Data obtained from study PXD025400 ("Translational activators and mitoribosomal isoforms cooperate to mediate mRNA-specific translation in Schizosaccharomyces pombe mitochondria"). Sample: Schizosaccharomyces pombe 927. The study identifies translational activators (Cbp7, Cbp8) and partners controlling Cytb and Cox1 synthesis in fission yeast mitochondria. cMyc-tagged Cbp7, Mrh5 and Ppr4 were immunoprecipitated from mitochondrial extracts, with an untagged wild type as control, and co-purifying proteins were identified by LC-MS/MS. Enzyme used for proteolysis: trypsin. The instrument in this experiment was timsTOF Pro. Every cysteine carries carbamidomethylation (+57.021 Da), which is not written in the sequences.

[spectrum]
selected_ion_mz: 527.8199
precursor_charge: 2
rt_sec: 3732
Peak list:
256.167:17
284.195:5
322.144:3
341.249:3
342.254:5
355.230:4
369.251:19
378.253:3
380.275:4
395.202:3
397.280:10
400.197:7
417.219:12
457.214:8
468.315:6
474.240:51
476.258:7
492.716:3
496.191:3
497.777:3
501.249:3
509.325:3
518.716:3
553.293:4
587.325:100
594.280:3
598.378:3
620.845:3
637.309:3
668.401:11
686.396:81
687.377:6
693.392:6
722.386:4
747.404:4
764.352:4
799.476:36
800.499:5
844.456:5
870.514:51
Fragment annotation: 417.219 = y5; 474.240 = y6; 587.325 = y7; 686.396 = y8; 799.476 = y9; 870.514 = y10; 256.167 = b3; 369.251 = b4; 468.315 = b5; 400.197 = y5-17; 457.214 = y6-17; 284.195 = int ALV; 397.280 = int IALV
Likeliest peptide: AIALVLGGGGAR
Probability correct: 99%
Other possibilities: none in contention
PTMs: none
Monoisotopic mass: 1053.6295 Da
Error: -4.0 ppm
Explained intensity: 79%
Backbone bonds with an ion: 6 of 11
Protein match: Lysophospholipase NTE1 (nte1, Q9USJ4)
Species: Schizosaccharomyces pombe
Residues the ladder does not order: A1-I2, G8-R12